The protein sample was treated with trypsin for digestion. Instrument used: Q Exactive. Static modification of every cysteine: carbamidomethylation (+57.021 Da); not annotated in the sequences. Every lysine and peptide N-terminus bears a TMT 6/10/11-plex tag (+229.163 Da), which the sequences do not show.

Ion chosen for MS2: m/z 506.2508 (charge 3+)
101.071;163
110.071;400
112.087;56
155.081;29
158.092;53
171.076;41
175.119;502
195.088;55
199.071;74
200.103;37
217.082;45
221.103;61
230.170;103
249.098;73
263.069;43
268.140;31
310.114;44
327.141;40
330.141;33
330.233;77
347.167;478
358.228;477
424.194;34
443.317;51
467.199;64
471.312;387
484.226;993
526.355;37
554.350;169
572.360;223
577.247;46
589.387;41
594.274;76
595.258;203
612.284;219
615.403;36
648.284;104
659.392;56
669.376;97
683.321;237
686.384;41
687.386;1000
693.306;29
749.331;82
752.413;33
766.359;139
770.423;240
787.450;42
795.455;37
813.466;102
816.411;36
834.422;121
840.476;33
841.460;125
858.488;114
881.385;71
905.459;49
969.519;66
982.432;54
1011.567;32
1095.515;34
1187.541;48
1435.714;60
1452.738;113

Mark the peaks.
101.071 [Q immonium], 110.071 [H immonium], 112.087 [R-NH3 immonium], 158.092 [y1-NH3], 175.119 [y1], 195.088 [internal-HG], 199.071 [internal-TD-H2O], 200.103 [internal-AQ], 217.082 [internal-TD], 230.170 [intact tag], 263.069 [internal-DM[Oxidation]], 310.114 [internal-HGD], 330.141 [y3-NH3], 330.233 [a1], 347.167 [y3], 358.228 [b1], 443.317 [a2], 467.199 [y4-NH3], 471.312 [b2], 484.226 [y4], 554.350 [b3-H2O], 572.360 [b3], 594.274 [y5-H2O], 595.258 [y5-NH3], 612.284 [y5], 659.392 [a4], 669.376 [b4-H2O], 683.321 [y6], 687.386 [b4], 766.359 [y7-CH4SO], 770.423 [b5-CH4SO], 816.411 [b5-H2O], 834.422 [b5], 841.460 [b6-CH4SO], 881.385 [y8-CH4SO], 905.459 [b6], 969.519 [b7-CH4SO], 982.432 [y9-CH4SO], 1095.515 [y10-CH4SO]

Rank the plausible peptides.
QLTDM[Oxidation]AQHGDR (high, 99%)

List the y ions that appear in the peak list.
y1, y3, y4, y5 and y6.

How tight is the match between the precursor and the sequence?
The calculated m/z is 506.2507, so the error is +0.2 ppm.

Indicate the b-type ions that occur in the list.
b1, b2, b3, b4, b5 and b6.